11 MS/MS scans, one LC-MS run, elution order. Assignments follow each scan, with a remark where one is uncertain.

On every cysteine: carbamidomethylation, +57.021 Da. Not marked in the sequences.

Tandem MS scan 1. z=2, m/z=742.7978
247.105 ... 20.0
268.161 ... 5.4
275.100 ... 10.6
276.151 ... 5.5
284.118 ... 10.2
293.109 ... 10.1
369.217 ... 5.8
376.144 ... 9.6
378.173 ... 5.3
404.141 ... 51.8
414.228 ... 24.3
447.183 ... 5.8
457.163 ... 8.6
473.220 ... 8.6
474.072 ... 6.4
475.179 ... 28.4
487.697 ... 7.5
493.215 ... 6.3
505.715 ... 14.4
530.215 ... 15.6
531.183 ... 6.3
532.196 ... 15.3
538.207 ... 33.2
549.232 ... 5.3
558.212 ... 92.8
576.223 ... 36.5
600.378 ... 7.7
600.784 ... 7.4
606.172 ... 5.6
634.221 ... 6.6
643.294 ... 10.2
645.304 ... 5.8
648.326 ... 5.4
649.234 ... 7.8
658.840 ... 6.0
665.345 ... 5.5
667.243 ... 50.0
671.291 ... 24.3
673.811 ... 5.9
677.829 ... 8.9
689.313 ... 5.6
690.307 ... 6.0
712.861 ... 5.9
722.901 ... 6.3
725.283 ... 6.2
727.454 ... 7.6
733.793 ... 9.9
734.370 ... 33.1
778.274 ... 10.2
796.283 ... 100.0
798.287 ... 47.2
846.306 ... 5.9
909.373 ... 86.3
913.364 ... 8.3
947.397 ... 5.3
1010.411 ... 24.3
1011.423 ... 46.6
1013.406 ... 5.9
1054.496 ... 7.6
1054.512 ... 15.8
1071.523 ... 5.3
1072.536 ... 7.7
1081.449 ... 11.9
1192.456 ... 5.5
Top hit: (-18.01)-EYEATLEECCAK 0.75 / something else 0.25
Peaks accounted for: 247.11 (a2+), 275.10 (b2+), 293.11 (internal-YE), 376.14 (a3+), 378.17 (y3+), 404.14 (b3+), 447.18 (a4+), 457.16 (b4-H2O+), 473.22 (internal-TLEE), 475.18 (b4+), 505.72 (y8++), 538.21 (y4+), 558.21 (b5-H2O+), 576.22 (b5+), 649.23 (y5-H2O+), 667.24 (y5+), 671.29 (b6-H2O+), 689.31 (b6+), 733.79 (precursor-H2O++), 778.27 (y6-H2O+), 796.28 (y6+), 909.37 (y7+), 947.40 (b8+), 1010.41 (y8+), 1081.45 (y9+)

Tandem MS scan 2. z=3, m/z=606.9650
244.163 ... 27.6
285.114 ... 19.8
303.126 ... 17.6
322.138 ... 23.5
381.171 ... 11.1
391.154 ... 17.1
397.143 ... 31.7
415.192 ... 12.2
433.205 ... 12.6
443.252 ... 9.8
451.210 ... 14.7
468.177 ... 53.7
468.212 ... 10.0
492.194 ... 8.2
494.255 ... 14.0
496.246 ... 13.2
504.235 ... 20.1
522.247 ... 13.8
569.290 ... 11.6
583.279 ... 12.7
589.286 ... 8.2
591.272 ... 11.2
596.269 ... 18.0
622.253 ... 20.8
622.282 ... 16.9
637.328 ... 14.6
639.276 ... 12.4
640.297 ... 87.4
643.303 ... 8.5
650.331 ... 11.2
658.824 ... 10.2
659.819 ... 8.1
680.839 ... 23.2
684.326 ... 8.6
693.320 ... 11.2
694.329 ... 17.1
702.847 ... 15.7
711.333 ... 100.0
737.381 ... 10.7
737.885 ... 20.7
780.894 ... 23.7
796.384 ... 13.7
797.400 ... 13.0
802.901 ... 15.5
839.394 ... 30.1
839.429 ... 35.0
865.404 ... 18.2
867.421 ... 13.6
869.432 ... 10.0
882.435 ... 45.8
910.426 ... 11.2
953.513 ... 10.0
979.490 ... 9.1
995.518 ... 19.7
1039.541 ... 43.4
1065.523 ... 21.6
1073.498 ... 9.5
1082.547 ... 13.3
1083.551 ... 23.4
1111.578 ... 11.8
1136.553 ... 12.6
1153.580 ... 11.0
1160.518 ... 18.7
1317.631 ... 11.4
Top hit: SQSLSYASLK(+43.01)AGSHDPK 0.85 / something else 0.15
Peaks accounted for: 244.16 (y2+), 285.11 (b3-H2O+), 303.13 (b3+), 322.14 (internal-SYA), 397.14 (internal-GSHD), 433.21 (y8-NH3++), 451.21 (internal-SLSY), 496.25 (y4+), 583.28 (y5+), 622.28 (y6-H2O+), 640.30 (y6+), 658.82 (y12++), 693.32 (y7-H2O+), 711.33 (y7+), 865.40 (y8-NH3+), 882.44 (y8+), 995.52 (y9+), 1065.52 (y10-NH3+), 1082.55 (y10+), 1136.55 (y11-NH3+), 1153.58 (y11+)

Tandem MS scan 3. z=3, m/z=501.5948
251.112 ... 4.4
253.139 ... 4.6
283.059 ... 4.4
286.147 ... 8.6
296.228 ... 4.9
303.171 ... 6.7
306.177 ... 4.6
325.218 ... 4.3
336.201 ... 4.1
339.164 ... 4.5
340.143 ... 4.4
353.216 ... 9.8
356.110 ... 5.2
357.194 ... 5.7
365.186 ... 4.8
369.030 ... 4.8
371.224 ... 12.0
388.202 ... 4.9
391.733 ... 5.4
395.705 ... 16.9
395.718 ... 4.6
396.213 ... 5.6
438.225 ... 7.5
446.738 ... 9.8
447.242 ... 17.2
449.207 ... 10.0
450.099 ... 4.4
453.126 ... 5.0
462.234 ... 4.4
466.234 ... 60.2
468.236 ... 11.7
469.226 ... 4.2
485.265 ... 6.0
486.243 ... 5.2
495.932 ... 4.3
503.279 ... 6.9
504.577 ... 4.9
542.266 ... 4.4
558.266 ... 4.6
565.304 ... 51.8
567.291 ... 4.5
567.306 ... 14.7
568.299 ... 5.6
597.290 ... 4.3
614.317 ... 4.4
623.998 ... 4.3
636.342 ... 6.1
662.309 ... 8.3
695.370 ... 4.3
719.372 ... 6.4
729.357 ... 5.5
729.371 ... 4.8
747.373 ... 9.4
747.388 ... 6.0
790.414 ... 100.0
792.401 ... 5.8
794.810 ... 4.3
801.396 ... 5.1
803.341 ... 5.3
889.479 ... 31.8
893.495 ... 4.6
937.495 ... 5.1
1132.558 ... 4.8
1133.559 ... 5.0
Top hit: EKLDQVAT(-18.01)AVYQR 0.90
Peaks accounted for: 286.15 (y2-NH3+), 303.17 (y2+), 353.22 (b3-H2O+), 357.19 (b6++), 371.22 (b3+), 395.72 (y7++), 449.21 (y3-NH3+), 462.23 (internal-AVYQ), 466.23 (y3+), 468.24 (b4-H2O+), 469.23 (b4-NH3+), 485.27 (internal-KLDQ), 486.24 (b4+), 495.93 (precursor-NH3+++), 558.27 (y10-NH3++), 565.30 (y4+), 597.29 (b5-NH3+), 614.32 (b5+), 636.34 (y5+), 695.37 (b6-H2O+), 719.37 (y6+), 790.41 (y7+), 889.48 (y8+), 1132.56 (y10+), 1133.56 (y10+ 13C)

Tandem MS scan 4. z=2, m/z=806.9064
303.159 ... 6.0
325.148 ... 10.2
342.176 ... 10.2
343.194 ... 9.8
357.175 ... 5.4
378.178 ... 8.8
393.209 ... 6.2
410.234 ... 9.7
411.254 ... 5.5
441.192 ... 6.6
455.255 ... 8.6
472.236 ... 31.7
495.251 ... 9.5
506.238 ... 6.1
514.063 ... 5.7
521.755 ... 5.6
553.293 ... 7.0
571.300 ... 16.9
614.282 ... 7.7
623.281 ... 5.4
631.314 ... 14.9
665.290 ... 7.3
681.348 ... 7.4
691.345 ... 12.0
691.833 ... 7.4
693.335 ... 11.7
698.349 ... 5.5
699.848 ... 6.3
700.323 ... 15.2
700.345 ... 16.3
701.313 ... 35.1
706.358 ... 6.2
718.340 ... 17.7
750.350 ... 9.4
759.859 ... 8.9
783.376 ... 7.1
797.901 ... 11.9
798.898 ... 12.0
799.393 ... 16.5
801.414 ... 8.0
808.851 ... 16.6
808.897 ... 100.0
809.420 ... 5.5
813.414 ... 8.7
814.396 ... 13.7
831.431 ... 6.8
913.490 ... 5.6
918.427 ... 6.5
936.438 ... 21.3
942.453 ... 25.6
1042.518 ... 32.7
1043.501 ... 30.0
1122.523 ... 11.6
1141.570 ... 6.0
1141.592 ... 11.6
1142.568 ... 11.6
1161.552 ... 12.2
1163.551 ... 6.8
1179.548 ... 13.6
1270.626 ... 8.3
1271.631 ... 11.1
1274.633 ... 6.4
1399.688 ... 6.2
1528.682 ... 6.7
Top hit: TLQEVT(-18.01)QLSQEAQR 0.75 / TLQEVTQLS(-18.01)QEAQR 0.10
Too few site-determining ions to place the modification firmly.
Peaks accounted for, assuming the first: 343.19 (b3+), 357.18 (internal-QEV), 472.24 (b4+), 553.29 (b5-H2O+), 571.30 (b5+), 614.28 (y5-NH3+), 631.31 (y5+), 699.85 (y12++), 700.32 (y6-H2O+), 701.31 (y6-NH3+), 718.34 (y6+), 797.90 (precursor-H2O++), 813.41 (y7-H2O+), 814.40 (y7-NH3+), 831.43 (y7+), 942.45 (y8-NH3+), 1042.52 (y9+), 1141.59 (y10+), 1270.63 (y11+), 1271.63 (y11+ 13C)

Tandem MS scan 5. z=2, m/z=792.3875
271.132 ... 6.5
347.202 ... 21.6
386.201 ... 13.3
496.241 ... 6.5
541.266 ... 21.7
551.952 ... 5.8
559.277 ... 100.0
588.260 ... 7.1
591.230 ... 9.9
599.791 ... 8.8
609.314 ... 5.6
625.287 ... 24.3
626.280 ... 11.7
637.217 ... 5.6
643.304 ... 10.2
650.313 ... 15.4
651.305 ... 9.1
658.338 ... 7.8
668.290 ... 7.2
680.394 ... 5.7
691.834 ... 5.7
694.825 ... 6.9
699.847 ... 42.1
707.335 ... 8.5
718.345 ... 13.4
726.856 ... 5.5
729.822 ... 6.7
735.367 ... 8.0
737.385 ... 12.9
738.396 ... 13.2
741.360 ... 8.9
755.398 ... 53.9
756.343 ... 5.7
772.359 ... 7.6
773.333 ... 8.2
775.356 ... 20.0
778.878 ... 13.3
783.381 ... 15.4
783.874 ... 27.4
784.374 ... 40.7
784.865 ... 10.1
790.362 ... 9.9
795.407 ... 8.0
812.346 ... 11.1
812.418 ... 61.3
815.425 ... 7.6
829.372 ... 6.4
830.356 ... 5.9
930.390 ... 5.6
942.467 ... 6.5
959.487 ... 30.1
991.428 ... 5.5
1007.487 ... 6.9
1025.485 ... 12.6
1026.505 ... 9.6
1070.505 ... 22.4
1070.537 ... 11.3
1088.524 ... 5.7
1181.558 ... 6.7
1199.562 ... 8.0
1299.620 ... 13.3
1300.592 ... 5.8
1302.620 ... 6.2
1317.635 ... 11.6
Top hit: NAVTQE(-18.01)FGPVPDTAR 0.80 / NAVT(-18.01)QEFGPVPDTAR 0.10 / something else 0.10
Too few site-determining ions to place the modification firmly.
Peaks accounted for, assuming the first: 347.20 (y3+), 386.20 (b4+), 496.24 (b5-H2O+), 541.27 (y5-H2O+), 559.28 (y5+), 599.79 (y11++), 625.29 (b6+), 650.31 (y12++), 658.34 (y6+), 699.85 (y13++), 726.86 (y14-NH3++), 735.37 (y14++), 737.39 (y7-H2O+), 755.40 (y7+), 772.36 (b7+), 783.38 (precursor-H2O++), 783.87 (precursor-NH3++), 784.37 (precursor-NH3++ 13C), 812.35 (b8-NH3+), 812.42 (y8+), 829.37 (b8+), 942.47 (y9-NH3+), 959.49 (y9+), 1007.49 (b10-H2O+), 1025.49 (b10+), 1070.51 (y10+), 1181.56 (y11-NH3+), 1299.62 (y12+)

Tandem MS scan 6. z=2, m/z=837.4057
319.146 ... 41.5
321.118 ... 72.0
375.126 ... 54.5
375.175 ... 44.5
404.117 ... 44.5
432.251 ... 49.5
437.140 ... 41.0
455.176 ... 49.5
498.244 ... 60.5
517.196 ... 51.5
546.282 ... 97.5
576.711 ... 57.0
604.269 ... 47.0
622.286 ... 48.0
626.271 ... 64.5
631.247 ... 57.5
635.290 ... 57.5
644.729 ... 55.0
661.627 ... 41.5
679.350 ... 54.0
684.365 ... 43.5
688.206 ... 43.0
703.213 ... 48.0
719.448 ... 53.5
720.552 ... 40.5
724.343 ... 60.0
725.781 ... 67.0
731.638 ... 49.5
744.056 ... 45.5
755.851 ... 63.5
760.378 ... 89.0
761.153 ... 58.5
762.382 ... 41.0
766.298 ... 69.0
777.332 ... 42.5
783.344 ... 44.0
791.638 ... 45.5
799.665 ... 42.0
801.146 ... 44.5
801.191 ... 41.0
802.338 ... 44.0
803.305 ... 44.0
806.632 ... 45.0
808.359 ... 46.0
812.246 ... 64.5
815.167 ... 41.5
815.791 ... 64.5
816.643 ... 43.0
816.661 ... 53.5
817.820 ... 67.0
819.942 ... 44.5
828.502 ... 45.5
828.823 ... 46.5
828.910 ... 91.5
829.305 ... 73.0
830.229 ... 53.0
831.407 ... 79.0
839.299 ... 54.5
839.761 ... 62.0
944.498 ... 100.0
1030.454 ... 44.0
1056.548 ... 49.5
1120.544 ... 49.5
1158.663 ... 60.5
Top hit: not identified

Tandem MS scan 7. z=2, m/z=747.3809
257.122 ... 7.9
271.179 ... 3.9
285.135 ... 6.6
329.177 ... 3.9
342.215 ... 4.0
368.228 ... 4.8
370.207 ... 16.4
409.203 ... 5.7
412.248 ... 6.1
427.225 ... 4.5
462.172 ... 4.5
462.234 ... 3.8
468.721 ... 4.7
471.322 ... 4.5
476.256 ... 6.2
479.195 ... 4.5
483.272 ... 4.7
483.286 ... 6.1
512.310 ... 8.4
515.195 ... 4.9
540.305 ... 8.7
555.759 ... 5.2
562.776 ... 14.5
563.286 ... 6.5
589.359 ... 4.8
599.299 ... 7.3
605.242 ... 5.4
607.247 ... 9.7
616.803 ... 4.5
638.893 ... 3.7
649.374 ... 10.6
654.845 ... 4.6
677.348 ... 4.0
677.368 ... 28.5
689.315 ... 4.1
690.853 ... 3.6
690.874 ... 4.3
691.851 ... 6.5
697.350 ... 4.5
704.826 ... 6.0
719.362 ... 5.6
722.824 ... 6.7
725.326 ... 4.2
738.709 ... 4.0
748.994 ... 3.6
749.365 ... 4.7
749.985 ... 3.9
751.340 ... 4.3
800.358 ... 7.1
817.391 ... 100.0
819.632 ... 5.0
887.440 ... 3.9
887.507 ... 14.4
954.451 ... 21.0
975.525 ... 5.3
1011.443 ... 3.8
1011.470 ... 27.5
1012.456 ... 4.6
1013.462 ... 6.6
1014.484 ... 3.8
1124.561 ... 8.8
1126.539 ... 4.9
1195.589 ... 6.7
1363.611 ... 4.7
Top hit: GGAIALGHPLGASGCR 0.99
Peaks accounted for: 329.18 (internal-LGAS), 370.21 (b5+), 409.20 (y8++), 462.17 (y4-NH3+), 468.72 (y9-H2O++), 479.20 (y4+), 483.29 (b6+), 540.31 (b7+), 562.78 (y11++), 607.25 (y6+), 649.37 (a8+), 654.85 (y13++), 677.37 (b8+), 800.36 (y8-NH3+), 817.39 (y8+), 887.51 (b10+), 954.45 (y9+), 1011.47 (y10+), 1124.56 (y11+), 1195.59 (y12+)

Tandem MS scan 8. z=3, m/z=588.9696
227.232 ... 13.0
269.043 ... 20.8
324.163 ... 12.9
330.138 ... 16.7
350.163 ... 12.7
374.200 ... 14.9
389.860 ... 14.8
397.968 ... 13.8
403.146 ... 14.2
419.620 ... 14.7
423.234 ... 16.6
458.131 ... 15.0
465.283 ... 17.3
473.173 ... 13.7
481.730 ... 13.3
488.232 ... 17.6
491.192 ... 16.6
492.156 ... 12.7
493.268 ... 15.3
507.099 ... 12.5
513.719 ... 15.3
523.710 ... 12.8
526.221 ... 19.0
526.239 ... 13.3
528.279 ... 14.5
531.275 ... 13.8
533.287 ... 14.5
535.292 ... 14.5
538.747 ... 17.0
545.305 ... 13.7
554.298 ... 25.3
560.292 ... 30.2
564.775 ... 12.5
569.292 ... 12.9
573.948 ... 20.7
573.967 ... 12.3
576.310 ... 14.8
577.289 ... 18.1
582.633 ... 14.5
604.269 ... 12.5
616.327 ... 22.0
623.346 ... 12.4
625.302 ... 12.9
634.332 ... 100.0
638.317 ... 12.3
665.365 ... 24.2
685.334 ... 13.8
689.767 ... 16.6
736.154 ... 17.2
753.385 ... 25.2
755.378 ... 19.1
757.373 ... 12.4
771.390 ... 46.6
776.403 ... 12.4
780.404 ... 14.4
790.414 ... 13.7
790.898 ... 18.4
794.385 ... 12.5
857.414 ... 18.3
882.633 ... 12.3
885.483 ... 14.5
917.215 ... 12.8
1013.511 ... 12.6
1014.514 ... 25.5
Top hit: NVN(-17.03)QSLLELHTLASDK 0.20 / NVNQ(-17.03)SLLELHTLASDK 0.10 / something else 0.70
Too few site-determining ions to place the modification firmly.
Peaks accounted for, assuming the first: 493.27 (internal-LELH), 526.22 (b5+), 533.29 (y5+), 616.33 (y6-H2O+), 634.33 (y6+), 753.39 (y7-H2O+), 771.39 (y7+), 776.40 (y14++), 1013.51 (y9+)

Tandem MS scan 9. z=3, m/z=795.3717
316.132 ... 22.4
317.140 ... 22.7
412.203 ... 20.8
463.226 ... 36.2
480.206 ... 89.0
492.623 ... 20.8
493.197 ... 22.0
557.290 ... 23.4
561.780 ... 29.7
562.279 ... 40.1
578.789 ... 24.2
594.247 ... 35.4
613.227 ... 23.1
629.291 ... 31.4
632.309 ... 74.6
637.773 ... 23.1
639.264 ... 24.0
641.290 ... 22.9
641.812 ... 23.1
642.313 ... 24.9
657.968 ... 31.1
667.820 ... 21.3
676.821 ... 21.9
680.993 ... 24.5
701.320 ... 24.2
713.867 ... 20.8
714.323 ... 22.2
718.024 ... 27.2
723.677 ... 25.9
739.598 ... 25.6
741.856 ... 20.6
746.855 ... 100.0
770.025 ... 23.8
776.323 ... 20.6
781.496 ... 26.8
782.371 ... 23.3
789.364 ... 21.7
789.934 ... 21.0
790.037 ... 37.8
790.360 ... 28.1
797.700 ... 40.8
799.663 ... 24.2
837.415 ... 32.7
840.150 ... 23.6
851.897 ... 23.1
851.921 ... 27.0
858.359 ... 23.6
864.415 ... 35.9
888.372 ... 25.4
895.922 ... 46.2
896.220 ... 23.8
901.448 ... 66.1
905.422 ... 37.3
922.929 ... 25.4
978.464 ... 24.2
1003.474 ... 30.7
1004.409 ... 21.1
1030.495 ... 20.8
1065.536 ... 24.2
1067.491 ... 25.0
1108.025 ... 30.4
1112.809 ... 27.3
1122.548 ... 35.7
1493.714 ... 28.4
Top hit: TYNTNAQVPDSAGT(-18.01)ATAYLCGVK 0.20 / TYNTNAQVPDSAGTAT(-18.01)AYLCGVK 0.20 / something else 0.60
Too few site-determining ions to place the modification firmly.
Peaks accounted for, assuming the first: 463.23 (y4+), 480.21 (b4+), 493.20 (internal-YNTN), 561.78 (y11++), 562.28 (y11++ 13C), 594.25 (b5+), 632.31 (y13-NH3++), 746.86 (y15++), 776.32 (b7-NH3+), 789.36 (precursor-H2O+++), 851.90 (y17-NH3++), 895.92 (y18++), 1003.47 (y20++), 1065.54 (y10+), 1122.55 (y11+)

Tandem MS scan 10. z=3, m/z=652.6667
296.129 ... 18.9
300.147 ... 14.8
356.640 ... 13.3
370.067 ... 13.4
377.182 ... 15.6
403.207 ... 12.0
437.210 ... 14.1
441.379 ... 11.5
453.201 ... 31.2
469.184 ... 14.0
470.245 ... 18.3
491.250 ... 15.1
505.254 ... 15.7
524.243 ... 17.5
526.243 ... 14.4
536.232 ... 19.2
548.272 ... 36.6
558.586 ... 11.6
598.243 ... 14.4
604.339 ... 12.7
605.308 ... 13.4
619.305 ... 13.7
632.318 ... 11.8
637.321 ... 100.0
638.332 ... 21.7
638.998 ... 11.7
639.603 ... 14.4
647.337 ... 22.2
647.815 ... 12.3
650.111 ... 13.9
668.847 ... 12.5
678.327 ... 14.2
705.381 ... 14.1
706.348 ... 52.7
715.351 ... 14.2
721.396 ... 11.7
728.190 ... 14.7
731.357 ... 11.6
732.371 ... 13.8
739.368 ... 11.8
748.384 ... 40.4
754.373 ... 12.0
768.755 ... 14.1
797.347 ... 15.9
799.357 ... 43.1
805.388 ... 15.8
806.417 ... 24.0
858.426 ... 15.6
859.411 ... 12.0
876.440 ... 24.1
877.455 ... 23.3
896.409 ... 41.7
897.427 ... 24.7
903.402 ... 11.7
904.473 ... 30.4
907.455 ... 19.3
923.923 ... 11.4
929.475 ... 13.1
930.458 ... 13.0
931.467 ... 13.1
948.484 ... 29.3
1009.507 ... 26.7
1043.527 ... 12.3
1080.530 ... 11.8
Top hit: SLHDALCVLAQTVK(+43.01)DSR 0.90
Peaks accounted for: 437.21 (internal-LHDA), 453.20 (b4+), 505.25 (b9++), 524.24 (b5+), 548.27 (y4+), 619.31 (b6-H2O+), 637.32 (b6+), 647.34 (y5+), 731.36 (y6-NH3+), 748.38 (y6+), 797.35 (b7+), 858.43 (y7-H2O+), 859.41 (y7-NH3+), 876.44 (y7+), 896.41 (b8+), 929.48 (y8-H2O+), 930.46 (y8-NH3+), 931.47 (y8-NH3+ 13C), 1009.51 (b9+), 1043.53 (y9-NH3+), 1080.53 (b10+)

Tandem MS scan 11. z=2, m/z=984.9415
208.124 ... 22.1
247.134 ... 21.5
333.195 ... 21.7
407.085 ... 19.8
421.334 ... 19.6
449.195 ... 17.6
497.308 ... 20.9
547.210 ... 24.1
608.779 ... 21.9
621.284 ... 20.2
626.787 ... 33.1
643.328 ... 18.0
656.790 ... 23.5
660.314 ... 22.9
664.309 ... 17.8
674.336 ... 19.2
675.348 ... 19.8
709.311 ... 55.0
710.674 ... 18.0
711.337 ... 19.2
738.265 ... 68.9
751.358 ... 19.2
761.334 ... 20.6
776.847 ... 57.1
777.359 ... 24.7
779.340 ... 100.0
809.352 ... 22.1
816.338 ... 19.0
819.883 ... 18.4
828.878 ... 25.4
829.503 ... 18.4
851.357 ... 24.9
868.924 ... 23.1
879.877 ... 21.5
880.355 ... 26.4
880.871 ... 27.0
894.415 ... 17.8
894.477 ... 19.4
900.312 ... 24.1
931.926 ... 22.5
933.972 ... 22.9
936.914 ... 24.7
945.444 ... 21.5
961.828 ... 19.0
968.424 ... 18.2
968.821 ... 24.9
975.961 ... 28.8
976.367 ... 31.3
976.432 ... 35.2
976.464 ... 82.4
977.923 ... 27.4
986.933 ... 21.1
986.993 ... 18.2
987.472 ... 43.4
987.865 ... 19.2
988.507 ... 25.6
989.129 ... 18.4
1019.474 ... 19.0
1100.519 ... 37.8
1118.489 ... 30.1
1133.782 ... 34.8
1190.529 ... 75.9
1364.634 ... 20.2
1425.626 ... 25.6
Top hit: unidentified

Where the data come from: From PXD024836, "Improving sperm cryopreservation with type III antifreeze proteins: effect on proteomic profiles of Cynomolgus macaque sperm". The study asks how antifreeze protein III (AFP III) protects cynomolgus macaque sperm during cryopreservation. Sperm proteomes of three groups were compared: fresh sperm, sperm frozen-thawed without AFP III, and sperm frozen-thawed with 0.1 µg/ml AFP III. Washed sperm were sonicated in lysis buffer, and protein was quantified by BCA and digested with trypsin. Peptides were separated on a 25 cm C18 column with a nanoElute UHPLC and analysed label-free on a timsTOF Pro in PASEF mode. The peptides result from digestion with trypsin. Measured on timsTOF Pro.